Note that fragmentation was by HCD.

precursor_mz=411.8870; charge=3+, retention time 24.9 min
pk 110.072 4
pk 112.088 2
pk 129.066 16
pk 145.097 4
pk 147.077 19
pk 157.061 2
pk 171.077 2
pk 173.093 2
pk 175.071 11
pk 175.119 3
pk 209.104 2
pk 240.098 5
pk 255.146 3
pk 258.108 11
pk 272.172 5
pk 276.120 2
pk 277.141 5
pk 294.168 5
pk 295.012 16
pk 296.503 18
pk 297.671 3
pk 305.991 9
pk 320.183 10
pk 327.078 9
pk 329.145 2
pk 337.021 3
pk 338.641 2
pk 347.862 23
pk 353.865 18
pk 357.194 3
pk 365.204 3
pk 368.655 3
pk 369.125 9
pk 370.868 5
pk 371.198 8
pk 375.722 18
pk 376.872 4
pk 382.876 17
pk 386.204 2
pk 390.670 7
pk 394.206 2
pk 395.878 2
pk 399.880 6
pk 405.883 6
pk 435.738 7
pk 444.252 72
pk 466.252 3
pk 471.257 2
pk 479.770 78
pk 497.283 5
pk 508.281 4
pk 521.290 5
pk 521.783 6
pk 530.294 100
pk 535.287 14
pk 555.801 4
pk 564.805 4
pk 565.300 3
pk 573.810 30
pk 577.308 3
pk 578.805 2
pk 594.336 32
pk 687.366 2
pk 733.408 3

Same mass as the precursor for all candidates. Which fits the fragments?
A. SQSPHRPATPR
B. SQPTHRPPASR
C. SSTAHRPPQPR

It is C, SSTAHRPPQPR.

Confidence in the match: almost certain, 99%
Explained peaks: 175.119 [y(1)]; 272.172 [y(2)]; 497.283 [y(4)]; 594.336 [y(5)]; 297.671 [y(5) 2+]; 375.722 [y(6) 2+]; 444.252 [y(7) 2+]; 479.770 [y(8) 2+]; 320.183 [y(8) 3+]; 530.294 [y(9) 2+]; 353.865 [y(9) 3+]; 573.810 [y(10) 2+]; 382.876 [y(10) 3+]; 175.071 [b(2)]; 276.120 [b(3)]; 255.146 [y(2)-NH3]; 577.308 [y(5)-NH3]; 733.408 [y(6)-NH3]; 435.738 [y(7)-NH3 2+]; 471.257 [y(8)-NH3 2+]; 521.290 [y(9)-H2O 2+]; 521.783 [y(9)-NH3 2+]; 564.805 [y(10)-H2O 2+]; 565.300 [y(10)-NH3 2+]; 157.061 [b(2)-H2O]; 258.108 [b(3)-H2O]; 329.145 [b(4)-H2O]; 147.077 [a(2)]; 405.883 [p-H2O 3+]; 145.097 [int. TA-CO]; 173.093 [int. TA]; 209.104 [int. AH]; 294.168 [int. HR]; 365.204 [int. AHR]; 466.252 [int. TAHR]; 110.072 [imm H]; 112.088 [imm R-NH3]